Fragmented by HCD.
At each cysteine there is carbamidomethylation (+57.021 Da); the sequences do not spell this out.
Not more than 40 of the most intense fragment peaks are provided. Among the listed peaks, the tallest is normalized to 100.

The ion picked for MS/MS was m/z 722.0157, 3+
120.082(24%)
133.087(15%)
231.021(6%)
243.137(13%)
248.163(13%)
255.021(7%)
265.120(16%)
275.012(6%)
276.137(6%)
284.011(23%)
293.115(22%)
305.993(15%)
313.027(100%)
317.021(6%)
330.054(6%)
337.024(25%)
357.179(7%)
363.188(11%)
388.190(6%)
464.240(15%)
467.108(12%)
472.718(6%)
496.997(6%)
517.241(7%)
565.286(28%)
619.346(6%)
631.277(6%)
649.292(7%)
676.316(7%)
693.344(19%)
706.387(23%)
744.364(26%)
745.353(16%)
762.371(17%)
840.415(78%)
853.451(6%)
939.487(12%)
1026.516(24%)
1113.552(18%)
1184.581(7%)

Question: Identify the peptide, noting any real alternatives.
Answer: Q(deam)YIENLMSASSVFQTTDTK
Conf.: 95%
Also possible: n/a

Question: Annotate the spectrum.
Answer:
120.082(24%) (imm(F))
133.087(15%) (?)
231.021(6%) (?)
243.137(13%) (int IE)
248.163(13%) (y2)
255.021(7%) (?)
265.120(16%) (a2)
275.012(6%) (?)
276.137(6%) (int FQ)
284.011(23%) (?)
293.115(22%) (b2)
305.993(15%) (?)
313.027(100%) (?)
317.021(6%) (?)
330.054(6%) (?)
337.024(25%) (?)
357.179(7%) (int IEN)
363.188(11%) (y3)
388.190(6%) (b3-H2O)
464.240(15%) (y4)
467.108(12%) (?)
472.718(6%) (?)
496.997(6%) (?)
517.241(7%) (b4-H2O)
565.286(28%) (y5)
619.346(6%) (?)
631.277(6%) (b5-H2O)
649.292(7%) (b5)
676.316(7%) (y6-NH3)
693.344(19%) (y6)
706.387(23%) (?)
744.364(26%) (b6-H2O)
745.353(16%) (b6-NH3)
762.371(17%) (b6)
840.415(78%) (y7)
853.451(6%) (?)
939.487(12%) (y8)
1026.516(24%) (y9)
1113.552(18%) (y10)
1184.581(7%) (y11)

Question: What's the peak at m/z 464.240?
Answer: The annotation at m/z 464.240 is y4, which stands for the last 4 residues (TDTK), charge 1+.

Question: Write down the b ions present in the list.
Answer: b2, b5 and b6.

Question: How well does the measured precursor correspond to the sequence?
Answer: By calculation the m/z is 722.0087, which means an error of +9.7 ppm.